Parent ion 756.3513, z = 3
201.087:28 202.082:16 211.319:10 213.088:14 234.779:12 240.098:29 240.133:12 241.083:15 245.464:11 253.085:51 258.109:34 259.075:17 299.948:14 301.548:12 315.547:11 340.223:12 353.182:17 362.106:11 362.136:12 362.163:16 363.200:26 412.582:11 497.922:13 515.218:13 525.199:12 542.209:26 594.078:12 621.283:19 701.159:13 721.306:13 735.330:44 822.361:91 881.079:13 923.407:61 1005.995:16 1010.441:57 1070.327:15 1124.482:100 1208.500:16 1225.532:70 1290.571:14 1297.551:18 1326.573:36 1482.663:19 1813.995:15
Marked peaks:
- 363.200: y3
- 621.283: y5
- 735.330: y6
- 822.361: y7
- 923.407: y8
- 1010.441: y9
- 1124.482: y10
- 1225.532: y11
- 1326.573: y12
- 1482.663: y14
- 258.109: b2
- 1208.500: y11-NH3
- 240.098: b2-H2O
- 241.083: b2-NH3
- 353.182: b3-H2O
- 202.082: internal-SN
Peptide: EQISNNVGVTTNSTSNEETSR
Probability: 99%
Precursor mass error: +0.5 ppm
Share of listed intensity explained: 59%
Bonds covered: 11 of 20
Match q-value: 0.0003
Source protein: RNA polymerase-associated protein LEO1 (LEO1, P38439)
Species: Saccharomyces cerevisiae
Residues whose order the peaks leave open: E1-Q2, I3-V7, G8-V9, T19-R21

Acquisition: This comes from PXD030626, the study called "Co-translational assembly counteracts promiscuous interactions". The sample analysed here came from Saccharomyces cerevisiae. Conditions of this sample: material: affinity pull-down eluate. Proteolytic enzyme: trypsin. Mass spectrometer used: Orbitrap Fusion Lumos. Where isotope peaks gave a fragment's charge, it was converted to its singly charged m/z.